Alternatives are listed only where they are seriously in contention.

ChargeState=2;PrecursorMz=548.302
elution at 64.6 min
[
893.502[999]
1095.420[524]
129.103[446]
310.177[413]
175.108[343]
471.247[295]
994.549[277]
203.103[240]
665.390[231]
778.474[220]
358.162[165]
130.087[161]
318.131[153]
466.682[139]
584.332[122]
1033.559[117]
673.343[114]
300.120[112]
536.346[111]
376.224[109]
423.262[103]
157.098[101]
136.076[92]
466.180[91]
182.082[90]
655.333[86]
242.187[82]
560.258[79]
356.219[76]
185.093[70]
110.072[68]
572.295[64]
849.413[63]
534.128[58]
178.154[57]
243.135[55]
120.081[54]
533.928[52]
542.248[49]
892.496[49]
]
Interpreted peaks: 182.082 is y1 +Y; 310.177 is y2 +K; 423.262 is y3 +I; 536.346 is y4 +L; 665.390 is y5 +E; 778.474 is y6 +L; 893.502 is y7 +D; 994.549 is y8 +T; 203.103 is b2 +TT; 318.131 is b3 +D; 560.258 is b5 +LE; 673.343 is b6 +L; 185.093 is b2-H2O; 300.120 is b3-H2O; 542.248 is b5-H2O; 655.333 is b6-H2O; 175.108 is a2; 242.187 is int(IK); 243.135 is int(LE); 356.219 is int(LEL); 358.162 is int(DLE); 471.247 is int(DLEL); 136.076 is imm. Y
Top candidate: TTDLELIKY, 99%
Intensity explained: 66%
Measured neutral mass: 1094.589 Da
Residues whose order the peaks leave open: none

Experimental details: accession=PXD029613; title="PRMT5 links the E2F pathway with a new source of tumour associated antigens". Sample from Homo sapiens. Proteolytic digestion was not part of the sample preparation. Instrument: Orbitrap Fusion Lumos.